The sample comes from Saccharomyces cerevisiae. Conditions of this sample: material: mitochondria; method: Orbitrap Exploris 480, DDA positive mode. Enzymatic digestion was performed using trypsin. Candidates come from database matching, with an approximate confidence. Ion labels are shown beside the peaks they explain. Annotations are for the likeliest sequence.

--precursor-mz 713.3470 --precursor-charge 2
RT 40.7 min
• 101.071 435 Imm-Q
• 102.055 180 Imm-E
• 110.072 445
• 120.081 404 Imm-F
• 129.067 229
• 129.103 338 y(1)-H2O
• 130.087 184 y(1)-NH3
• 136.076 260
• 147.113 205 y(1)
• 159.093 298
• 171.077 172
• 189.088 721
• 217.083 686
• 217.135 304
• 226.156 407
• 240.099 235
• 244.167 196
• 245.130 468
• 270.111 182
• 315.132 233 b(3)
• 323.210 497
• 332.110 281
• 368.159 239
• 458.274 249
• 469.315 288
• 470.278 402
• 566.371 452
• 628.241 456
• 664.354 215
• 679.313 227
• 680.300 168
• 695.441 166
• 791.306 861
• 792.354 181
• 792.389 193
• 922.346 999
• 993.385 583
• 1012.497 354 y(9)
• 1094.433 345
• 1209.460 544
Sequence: DAQVSQFESSLSK (likely)